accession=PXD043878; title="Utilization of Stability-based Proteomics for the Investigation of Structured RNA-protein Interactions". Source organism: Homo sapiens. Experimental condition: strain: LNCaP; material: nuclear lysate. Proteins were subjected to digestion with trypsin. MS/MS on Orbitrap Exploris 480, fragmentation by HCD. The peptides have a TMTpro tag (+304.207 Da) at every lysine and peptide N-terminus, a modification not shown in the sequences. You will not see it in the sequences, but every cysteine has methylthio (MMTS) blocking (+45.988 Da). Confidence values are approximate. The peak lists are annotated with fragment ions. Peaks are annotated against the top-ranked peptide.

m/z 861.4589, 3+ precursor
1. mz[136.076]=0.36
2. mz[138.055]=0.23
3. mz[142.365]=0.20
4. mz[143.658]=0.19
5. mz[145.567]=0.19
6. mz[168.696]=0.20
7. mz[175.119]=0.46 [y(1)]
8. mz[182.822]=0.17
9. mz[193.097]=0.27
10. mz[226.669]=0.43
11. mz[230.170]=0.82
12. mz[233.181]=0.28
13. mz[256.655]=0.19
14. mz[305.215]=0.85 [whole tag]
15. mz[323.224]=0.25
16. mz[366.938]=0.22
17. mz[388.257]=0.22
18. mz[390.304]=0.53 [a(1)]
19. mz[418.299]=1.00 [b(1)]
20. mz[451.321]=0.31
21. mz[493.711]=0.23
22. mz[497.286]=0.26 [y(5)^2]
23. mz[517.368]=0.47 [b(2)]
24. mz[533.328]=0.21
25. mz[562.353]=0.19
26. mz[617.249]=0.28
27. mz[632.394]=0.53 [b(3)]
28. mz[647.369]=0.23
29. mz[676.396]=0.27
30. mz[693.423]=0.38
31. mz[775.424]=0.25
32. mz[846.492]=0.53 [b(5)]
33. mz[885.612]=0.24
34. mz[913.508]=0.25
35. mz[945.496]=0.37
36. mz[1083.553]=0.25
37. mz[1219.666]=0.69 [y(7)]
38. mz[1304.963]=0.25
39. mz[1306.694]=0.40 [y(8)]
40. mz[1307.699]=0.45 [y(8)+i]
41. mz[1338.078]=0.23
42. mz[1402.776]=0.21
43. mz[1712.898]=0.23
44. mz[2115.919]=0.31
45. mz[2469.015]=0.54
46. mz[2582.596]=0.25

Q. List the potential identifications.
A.
1) LVDVDESTLSPEEQKER: almost certain, 99%

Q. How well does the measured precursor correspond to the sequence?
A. With a calculated m/z of 861.4650, the error comes to -7.1 ppm.

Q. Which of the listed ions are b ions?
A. b1, b2, b3 and b5.

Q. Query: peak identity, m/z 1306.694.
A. At m/z 1306.694 the ion is y(8), which denotes the last 8 residues (SPEEQKER), charge 1+.